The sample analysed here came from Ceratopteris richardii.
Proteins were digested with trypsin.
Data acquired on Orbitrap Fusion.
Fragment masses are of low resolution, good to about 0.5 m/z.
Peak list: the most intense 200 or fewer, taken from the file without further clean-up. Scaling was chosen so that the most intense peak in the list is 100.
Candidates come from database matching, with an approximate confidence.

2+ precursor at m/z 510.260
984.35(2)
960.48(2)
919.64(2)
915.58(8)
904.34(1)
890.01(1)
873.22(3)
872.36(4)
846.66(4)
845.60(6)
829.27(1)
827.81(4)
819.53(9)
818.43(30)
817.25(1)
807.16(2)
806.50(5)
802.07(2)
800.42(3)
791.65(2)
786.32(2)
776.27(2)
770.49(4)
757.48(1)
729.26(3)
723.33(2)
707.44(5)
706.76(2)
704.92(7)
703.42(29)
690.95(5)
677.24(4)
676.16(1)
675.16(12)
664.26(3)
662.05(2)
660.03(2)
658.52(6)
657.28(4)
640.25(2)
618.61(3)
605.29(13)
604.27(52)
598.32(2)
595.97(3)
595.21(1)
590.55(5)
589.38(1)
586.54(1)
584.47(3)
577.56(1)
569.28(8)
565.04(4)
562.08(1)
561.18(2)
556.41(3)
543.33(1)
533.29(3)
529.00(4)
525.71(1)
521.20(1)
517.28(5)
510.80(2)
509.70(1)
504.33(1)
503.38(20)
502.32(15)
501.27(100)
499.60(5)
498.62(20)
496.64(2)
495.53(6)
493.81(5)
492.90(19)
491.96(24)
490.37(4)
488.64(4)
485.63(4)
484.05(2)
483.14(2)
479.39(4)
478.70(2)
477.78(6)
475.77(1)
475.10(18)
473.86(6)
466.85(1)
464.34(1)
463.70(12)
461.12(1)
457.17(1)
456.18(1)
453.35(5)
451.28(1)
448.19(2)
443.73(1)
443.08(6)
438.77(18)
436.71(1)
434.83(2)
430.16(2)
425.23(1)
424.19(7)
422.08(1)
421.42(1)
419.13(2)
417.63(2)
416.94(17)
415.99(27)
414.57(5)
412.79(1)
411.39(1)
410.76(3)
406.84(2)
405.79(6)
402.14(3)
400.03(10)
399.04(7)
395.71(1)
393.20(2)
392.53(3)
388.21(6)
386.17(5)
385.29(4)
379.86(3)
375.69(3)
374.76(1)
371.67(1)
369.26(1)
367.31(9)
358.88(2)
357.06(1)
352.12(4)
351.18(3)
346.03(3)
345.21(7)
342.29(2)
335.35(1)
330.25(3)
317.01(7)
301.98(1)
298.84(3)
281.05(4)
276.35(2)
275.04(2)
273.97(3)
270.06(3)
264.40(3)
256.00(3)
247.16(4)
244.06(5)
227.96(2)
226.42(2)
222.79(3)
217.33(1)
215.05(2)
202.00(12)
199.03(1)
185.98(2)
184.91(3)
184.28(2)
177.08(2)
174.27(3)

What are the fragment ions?
y3	345.21
y5	503.38
y6	604.27
y7	703.42
y8	818.43
b2	202.00
b3	317.01
b5	517.28
b7	675.16
b2-NH3	184.91
b7-H2O	657.28
a4	388.21
b4 or y4	415.99
parent-H2O++	501.27
y5 isotope	504.33
y6 isotope	605.29
b7 isotope	676.16
y8 isotope	819.53

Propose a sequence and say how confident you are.
NSDVTSAGIR
Certainty: firm, 99%

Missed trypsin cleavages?
No missed cleavages.